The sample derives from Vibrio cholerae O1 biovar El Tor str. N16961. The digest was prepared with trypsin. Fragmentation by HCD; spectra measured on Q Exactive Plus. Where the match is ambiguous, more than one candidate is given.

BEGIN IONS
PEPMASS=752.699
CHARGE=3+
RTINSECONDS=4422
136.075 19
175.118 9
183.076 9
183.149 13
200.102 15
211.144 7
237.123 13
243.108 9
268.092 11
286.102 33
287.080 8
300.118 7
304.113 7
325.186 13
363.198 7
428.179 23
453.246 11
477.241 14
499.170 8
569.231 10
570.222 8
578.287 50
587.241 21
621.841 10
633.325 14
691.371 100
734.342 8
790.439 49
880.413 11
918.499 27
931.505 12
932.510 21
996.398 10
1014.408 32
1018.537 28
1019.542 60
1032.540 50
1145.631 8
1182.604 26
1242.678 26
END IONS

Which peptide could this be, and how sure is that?
AQGGSDAPSDQPLNQVITNSTR 0.99

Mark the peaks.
[(175.12, "y1"), (183.08, "b2-NH3"), (183.15, "int. PL-CO"), (200.10, "b2"), (211.14, "int. PL"), (243.11, "int. NQ"), (300.12, "int. PSD"), (325.19, "int. PLN"), (363.20, "y3"), (428.18, "int. PSDQ"), (453.25, "int. QPLN"), (477.24, "y4"), (569.23, "b7-H2O"), (578.29, "y5"), (587.24, "b7"), (621.84, "y11(2+)"), (691.37, "y6"), (790.44, "y7"), (918.50, "y8"), (996.40, "b11-H2O"), (1014.41, "b11"), (1032.54, "y9"), (1145.63, "y10"), (1242.68, "y11")]

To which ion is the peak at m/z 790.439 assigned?
The signal at m/z 790.439 is annotated y7: the last 7 residues (VITNSTR), charge 1+.

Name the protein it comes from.
Type II secretion system protein M (epsM, P41851), residues 76 to 97.

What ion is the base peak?
The peak at m/z 691.371 is the ion y6, which here means the last 6 residues (ITNSTR), charge 1+.